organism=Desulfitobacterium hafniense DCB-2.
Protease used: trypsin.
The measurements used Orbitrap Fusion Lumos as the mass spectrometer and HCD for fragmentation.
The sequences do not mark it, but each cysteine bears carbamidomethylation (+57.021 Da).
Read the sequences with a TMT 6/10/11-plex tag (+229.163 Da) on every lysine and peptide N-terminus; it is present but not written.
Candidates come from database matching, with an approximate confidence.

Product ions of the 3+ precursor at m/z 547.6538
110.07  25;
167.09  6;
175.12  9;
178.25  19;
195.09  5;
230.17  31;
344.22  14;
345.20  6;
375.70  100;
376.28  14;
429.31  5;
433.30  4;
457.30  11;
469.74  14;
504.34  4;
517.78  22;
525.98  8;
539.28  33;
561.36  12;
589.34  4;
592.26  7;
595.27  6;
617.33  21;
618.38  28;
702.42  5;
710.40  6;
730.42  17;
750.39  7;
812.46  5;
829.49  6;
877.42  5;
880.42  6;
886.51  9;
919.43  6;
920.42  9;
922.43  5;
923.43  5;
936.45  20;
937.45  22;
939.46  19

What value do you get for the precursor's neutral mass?
1639.940 Da; that is (m/z − 1.00728) times 3.

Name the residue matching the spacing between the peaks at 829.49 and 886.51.
Subtraction gives 57.02, which matches the residue mass of glycine (G) (57.02).

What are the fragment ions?
H immonium 110.07
intact tag 230.17
b1+ 344.22
y1+ 376.28
a2+ 429.31
y2+ 433.30
b2+ 457.30
y3+ 504.34
y4+ 561.36
a3+ 589.34
b3+ 617.33
y5+ 618.38
a4+ 702.42
b4+ 730.42
y7+ 812.46
b5+ 829.49
b6+ 886.51

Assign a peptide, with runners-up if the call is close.
* NICLVGHGGAGK [99%]